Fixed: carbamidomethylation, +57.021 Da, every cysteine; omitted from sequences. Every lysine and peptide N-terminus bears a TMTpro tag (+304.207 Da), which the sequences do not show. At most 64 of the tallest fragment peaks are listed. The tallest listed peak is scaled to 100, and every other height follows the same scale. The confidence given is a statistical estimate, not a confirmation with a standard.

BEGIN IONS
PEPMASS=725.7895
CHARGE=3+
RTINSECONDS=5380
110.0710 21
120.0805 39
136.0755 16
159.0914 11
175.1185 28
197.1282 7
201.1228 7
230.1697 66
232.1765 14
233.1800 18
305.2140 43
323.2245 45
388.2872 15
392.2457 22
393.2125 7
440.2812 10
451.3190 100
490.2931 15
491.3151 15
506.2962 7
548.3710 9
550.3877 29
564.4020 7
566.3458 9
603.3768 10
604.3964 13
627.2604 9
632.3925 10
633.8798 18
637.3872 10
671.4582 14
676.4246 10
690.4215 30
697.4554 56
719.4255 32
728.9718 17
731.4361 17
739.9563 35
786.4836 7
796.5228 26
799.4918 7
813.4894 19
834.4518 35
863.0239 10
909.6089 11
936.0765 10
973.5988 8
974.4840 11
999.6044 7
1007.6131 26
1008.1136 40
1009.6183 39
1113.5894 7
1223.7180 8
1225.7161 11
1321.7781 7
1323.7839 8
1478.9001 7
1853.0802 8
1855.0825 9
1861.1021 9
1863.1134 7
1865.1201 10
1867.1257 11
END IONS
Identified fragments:
ion	m/z
y1	451.32
y2	550.39
y3	697.46
y4	796.52
y5	909.61
y6^2	671.46
y7^2	728.97
y8^2	786.48
b1	392.25
b2	491.32
b3	604.40
b4	719.43
b5	834.45
b6^2	633.88
b7^2	690.42
b8	1478.90
b8^2	739.96
b9^2	813.49
b10^2	863.02
b8-NH3^2	731.44
Imm-F	120.08
tag ion	305.21
Leading candidate: SVLDDKLVFVK
Estimated confidence: 99%
Mass error: -1.4 ppm; Explained intensity: 50%; Protein match: Anoctamin-6 (ANO6, Q4KMQ2); Position in protein: 115-125; Protein's organism: Homo sapiens

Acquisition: The material is from Homo sapiens. Protein digestion was performed with trypsin. Mass spectrometer Orbitrap Exploris 480, fragmentation HCD.